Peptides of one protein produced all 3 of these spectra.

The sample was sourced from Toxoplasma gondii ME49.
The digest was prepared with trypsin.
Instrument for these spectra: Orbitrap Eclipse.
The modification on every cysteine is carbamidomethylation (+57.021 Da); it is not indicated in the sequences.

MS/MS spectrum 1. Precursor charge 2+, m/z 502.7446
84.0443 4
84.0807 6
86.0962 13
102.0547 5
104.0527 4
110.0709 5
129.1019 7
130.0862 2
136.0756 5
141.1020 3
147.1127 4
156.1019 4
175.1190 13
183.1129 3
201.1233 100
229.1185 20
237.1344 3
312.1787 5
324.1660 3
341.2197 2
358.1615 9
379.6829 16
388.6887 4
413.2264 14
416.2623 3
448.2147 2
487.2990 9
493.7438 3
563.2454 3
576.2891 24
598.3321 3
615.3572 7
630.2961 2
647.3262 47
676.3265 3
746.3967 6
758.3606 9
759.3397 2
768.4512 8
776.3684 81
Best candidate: DIEAYTHR
Probability correct: 99%
What each peak is: 84.0443 (immonium E-H2O), 86.0962 (immonium L/I), 102.0547 (immonium E), 110.0709 (immonium H), 136.0756 (immonium Y), 175.1190 (y1), 201.1233 (a2), 229.1185 (b2), 312.1787 (y2), 324.1660 (y5++), 358.1615 (b3), 379.6829 (y6-H2O++), 388.6887 (y6++), 413.2264 (y3), 493.7438 (prec-H2O++), 576.2891 (y4), 630.2961 (y5-NH3), 647.3262 (y5), 758.3606 (y6-H2O), 759.3397 (y6-NH3), 776.3684 (y6)

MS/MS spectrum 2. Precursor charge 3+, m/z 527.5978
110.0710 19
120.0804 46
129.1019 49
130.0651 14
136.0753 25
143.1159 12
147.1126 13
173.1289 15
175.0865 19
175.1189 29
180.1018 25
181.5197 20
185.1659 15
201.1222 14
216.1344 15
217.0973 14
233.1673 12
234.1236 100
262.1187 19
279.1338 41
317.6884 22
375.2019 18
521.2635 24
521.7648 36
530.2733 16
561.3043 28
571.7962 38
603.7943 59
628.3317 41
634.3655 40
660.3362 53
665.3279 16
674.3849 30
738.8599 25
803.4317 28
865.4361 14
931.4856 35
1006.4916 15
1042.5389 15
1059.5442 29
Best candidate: NFLM[Oxidation]QQEIEKER
Probability correct: 99%
What each peak is: 120.0804 (immonium F), 175.1189 (y1), 234.1236 (a2), 262.1187 (b2), 375.2019 (b3), 521.7648 (y8-NH3++), 530.2733 (y8++), 561.3043 (y4), 571.7962 (y9-CH4SO++), 603.7943 (y9++), 660.3362 (y10++), 674.3849 (y5), 803.4317 (y6), 931.4856 (y7), 1059.5442 (y8)

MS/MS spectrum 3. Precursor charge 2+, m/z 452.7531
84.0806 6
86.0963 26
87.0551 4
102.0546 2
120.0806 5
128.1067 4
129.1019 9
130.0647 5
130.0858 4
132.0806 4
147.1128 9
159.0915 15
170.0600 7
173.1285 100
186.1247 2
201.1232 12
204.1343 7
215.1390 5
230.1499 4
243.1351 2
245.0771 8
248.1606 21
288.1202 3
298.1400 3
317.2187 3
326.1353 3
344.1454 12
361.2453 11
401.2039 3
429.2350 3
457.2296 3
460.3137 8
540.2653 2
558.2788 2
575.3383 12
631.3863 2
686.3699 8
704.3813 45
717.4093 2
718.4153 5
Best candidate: SLEDVLTK
Probability correct: 99%
What each peak is: 84.0806 (immonium K-NH3), 86.0963 (immonium L/I), 102.0546 (immonium E), 129.1019 (y1-H2O), 130.0858 (y1-NH3), 147.1128 (y1), 173.1285 (a2), 201.1232 (b2), 215.1390 (int. LT), 230.1499 (y2-H2O), 243.1351 (int. LE), 245.0771 (int. ED), 248.1606 (y2), 326.1353 (int. EDV-H2O), 344.1454 (int. EDV), 361.2453 (y3), 429.2350 (int. DVLT), 457.2296 (int. LEDV), 460.3137 (y4), 575.3383 (y5), 686.3699 (y6-H2O), 704.3813 (y6)

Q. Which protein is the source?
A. RNA helicase (TGME49_298020, S8GUE5).

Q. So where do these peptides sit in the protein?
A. SLEDVLTK (423-430), NFLMQQEIEKER (476-487), DIEAYTHR (1086-1093).

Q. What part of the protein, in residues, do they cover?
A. 28 of the 1158 residues, or 2%.